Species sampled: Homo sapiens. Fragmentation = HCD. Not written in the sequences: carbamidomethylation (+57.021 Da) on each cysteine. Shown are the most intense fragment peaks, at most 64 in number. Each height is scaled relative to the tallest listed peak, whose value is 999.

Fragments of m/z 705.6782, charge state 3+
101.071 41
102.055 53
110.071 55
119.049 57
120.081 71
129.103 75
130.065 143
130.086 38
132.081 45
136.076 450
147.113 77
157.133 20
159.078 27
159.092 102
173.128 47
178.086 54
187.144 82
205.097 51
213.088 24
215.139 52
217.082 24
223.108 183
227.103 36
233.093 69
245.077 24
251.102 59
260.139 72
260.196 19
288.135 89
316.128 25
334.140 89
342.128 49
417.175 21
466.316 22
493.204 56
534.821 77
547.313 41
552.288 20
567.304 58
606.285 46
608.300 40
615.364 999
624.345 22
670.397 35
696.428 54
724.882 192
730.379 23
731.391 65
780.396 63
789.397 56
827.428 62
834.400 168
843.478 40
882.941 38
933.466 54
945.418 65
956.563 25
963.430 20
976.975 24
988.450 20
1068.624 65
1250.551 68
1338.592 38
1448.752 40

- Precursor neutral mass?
  Computed: 2114.013 Da. Method: (m/z − 1.00728) × 3.

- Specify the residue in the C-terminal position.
  M = methionine.

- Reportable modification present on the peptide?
  Negative.

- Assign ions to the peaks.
  - y5, 615.364
- y6, 730.379
- y7, 843.478
- y8, 956.563
- y9(2+), 547.313
- y12, 1448.752
- y12(2+), 724.882
- y13(2+), 789.397
- b2, 251.102
- y13-H2O(2+), 780.396
- b2-H2O, 233.093
- b3-H2O, 334.140
- a2, 223.108
- internal DP, 213.088
- internal EP, 227.103
- internal TW-CO, 260.139
- internal TW, 288.135
- internal WE, 316.128
- internal TWE, 417.175
- internal PRLV, 466.316
- internal PEEH, 493.204
- internal PEEHI, 606.285
- imm(E), 102.055
- imm(H), 110.071
- imm(Y), 136.076
- imm(W), 159.092

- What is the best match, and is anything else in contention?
  YSTWEPEEHILDPRLVM
Reliability: 99%

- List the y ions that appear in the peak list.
  y5, y6, y7, y8, y9, y12 and y13.

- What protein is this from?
  Chromobox protein homolog 7 (CBX7, O95931), residues 39 to 55.

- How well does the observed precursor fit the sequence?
  m/z (calc) = 705.6787; error = -0.7 ppm.

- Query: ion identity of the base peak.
  m/z 615.364 is due to y5, that is, the last 5 residues (PRLVM), charge 1+.